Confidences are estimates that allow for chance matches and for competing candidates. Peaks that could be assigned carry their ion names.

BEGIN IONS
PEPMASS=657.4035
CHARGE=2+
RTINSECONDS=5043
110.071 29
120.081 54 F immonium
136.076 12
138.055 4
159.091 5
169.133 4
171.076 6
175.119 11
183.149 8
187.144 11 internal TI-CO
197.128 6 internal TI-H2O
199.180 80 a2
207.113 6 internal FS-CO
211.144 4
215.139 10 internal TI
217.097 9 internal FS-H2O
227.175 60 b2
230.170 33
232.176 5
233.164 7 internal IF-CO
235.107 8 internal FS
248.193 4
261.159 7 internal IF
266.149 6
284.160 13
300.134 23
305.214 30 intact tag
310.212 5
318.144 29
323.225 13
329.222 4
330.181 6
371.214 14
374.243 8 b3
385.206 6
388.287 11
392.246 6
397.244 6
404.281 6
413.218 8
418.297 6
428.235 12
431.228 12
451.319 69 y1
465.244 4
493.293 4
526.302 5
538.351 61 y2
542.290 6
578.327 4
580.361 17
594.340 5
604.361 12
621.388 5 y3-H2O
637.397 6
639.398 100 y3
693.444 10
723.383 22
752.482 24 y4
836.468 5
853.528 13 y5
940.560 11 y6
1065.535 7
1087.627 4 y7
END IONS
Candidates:
1. LIFSTITSK[+304.2071] | 99%
Modified residues: a TMTpro tag on K9
Molecular formula: C55[13C]7H105N11[15N]2O17
Calculated monoisotopic mass: 1312.7927 Da
Precursor error: -0.2 ppm
Matched intensity: 58%
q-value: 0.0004
Taxon: Mus musculus
Neutral mass: 1312.792 Da
Stretches of unproven order: none

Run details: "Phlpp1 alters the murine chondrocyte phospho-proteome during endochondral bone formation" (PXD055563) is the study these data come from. The sample under study is from Mus musculus. The proteins were cleaved with trypsin. Acquisition was done on Orbitrap Fusion Lumos.